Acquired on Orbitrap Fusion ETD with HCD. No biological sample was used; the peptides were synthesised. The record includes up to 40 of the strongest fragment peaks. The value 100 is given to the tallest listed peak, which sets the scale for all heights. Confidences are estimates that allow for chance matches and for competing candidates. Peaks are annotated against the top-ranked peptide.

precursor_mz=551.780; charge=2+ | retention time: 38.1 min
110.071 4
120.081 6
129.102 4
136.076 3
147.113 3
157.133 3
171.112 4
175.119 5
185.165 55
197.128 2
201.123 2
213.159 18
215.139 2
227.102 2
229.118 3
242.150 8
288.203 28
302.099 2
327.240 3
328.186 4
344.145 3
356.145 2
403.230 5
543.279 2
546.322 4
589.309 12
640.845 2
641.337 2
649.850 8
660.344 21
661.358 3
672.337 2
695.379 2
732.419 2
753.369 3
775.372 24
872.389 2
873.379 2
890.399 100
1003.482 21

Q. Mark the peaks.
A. [(175.119, "y1"), (288.203, "y2"), (403.230, "y3"), (589.309, "y4"), (660.344, "y5"), (775.372, "y6"), (890.399, "y7"), (1003.482, "y8"), (213.159, "b2"), (328.186, "b3"), (872.389, "y7-H2O"), (873.379, "y7-NH3"), (185.165, "a2"), (201.123, "internal LD-CO"), (229.118, "internal LD"), (302.099, "internal DDA"), (344.145, "internal LDD"), (661.358, "y5+i")]

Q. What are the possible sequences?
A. VLDDAWDLR (confidence 99%)

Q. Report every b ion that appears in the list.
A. b2 and b3.

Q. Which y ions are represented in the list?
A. y1, y2, y3, y4, y5, y6, y7 and y8.

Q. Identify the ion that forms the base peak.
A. That's y7 at m/z 890.399, in other words the last 7 residues (DDAWDLR), charge 1+.

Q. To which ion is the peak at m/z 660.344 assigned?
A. m/z 660.344 represents y5, namely the last 5 residues (AWDLR), charge 1+.